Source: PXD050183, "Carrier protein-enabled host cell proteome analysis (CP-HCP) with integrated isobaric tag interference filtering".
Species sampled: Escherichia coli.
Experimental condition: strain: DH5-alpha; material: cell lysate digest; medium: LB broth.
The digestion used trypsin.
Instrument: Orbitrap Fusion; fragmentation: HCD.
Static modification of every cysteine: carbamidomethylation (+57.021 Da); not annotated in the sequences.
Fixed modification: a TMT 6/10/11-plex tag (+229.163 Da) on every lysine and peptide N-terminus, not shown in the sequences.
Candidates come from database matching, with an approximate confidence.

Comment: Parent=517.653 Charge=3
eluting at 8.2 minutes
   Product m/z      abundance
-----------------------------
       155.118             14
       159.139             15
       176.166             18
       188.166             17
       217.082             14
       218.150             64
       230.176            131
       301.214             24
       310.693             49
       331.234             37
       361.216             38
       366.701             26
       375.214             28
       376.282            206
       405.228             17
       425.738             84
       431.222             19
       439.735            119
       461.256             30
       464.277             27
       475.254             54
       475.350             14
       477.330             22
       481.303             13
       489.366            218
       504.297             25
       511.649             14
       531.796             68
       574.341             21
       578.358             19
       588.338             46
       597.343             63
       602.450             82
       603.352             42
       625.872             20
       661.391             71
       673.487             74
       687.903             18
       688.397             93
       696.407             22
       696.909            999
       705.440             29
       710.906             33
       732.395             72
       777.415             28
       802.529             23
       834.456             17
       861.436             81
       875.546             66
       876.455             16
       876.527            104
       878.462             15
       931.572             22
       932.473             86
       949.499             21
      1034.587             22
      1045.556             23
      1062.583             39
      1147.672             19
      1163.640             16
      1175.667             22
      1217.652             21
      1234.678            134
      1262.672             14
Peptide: AYREEAIIK
Chance of being right: 0.99
Molecular formula: C65[13C]8H121N15[15N]2O19; Calculated monoisotopic mass: 1549.9234 Da; Matched intensity: 40%; Bonds covered: 8 of 8; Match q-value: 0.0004; Taxon: Escherichia coli; Precursor neutral mass: 1549.937 Da
Fragment annotation:
376.282: y1
489.366: y2
602.450: y3
673.487: y4
802.529: y5
931.572: y6
625.872: y8++
301.214: b1
464.277: b2
310.693: b3++
375.214: b4++
878.462: b5
439.735: b5++
949.499: b6
475.254: b6++
1062.583: b7
531.796: b7++
1175.667: b8
588.338: b8++
603.352: b3-NH3
732.395: b4-NH3
366.701: b4-NH3++
861.436: b5-NH3
431.222: b5-NH3++
932.473: b6-NH3
1045.556: b7-NH3
1034.587: a7
1147.672: a8
511.649: p-H2O+++